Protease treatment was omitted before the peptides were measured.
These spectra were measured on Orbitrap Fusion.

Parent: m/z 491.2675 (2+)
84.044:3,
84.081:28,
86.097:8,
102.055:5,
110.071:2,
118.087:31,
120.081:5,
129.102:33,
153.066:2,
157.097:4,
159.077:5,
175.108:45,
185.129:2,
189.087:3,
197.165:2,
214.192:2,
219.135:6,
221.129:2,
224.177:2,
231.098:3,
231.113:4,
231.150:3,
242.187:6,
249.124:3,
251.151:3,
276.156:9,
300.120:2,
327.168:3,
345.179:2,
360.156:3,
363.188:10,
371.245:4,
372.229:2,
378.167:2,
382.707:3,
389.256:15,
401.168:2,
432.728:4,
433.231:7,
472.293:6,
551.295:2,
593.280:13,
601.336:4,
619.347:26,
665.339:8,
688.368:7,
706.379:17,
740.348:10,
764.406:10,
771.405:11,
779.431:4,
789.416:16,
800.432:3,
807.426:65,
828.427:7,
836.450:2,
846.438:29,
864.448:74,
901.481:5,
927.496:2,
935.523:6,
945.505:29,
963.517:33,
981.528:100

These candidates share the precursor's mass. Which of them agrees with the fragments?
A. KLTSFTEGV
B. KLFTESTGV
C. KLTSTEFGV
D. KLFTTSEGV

KLFTESTGV, listed as B. Counting the matched b and y ions gives 7 for A, 13 for B, 7 for C and 9 for D.

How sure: almost certain
Annotated peaks: 981.528: precursor+, 864.448: b8+, 807.426: b7+, 175.108: y2+, 118.087: y1+, 846.438: b8-H2O+, 84.081: imm. K-NH3, 619.347: b5+, 706.379: b6+, 789.416: b7-H2O+, 389.256: b3+, 593.280: y6+, 363.188: y4+, 740.348: y7+, 276.156: y3+, 86.097: imm. L/I, 688.368: b6-H2O+, 472.293: b4-H2O+, 242.187: b2+, 120.081: imm. F, 159.077: int. TG, 102.055: imm. E, 371.245: b3-H2O+, 779.431: a7+, 231.113: int. FT-H2O, 601.336: b5-H2O+, 432.728: b8++, 157.097: y2-H2O+, 249.124: int. FT, 231.098: int. TE, 189.087: int. ST, 84.044: imm. E-H2O, 360.156: int. FTE-H2O, 836.450: a8+, 221.129: int. FT-CO, 345.179: y4-H2O+, 224.177: b2-H2O+, 378.167: int. FTE, 372.229: b3-NH3+, 214.192: a2+